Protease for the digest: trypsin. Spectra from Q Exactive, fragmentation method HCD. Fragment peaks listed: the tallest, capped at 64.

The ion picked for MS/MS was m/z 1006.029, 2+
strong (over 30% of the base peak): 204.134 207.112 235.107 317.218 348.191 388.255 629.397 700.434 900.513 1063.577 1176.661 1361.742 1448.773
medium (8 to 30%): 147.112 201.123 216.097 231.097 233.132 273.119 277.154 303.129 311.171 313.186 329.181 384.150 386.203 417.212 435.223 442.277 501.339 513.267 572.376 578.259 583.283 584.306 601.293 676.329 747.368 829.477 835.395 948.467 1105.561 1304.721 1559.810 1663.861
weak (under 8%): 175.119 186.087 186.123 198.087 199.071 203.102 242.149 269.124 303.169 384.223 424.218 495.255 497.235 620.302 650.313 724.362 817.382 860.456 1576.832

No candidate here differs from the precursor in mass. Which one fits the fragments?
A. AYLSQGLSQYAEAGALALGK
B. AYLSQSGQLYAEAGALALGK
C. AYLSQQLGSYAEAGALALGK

B, peptide AYLSQSGQLYAEAGALALGK.

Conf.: 99%
Annotation:
147.112: y1
186.087: internal GQ
186.123: y2-18
198.087: internal SQ-18
201.123: internal LS
204.134: y2
207.112: a2
216.097: internal SQ
235.107: b2
242.149: internal QL
273.119: internal QSG
277.154: internal YL
303.129: internal SQS
311.171: internal LSQ-18
313.186: internal AGAL
317.218: y3
329.181: internal LSQ
348.191: b3
386.203: internal SGQL
388.255: y4
417.212: b4-18
435.223: b4
501.339: y5
572.376: y6
629.397: y7
650.313: b6
700.434: y8
817.382: b8-18
829.477: y9
835.395: b8
900.513: y10
1063.577: y11
1176.661: y12
1304.721: y13
1361.742: y14
1448.773: y15
1559.810: y16-17
1576.832: y16
1663.861: y17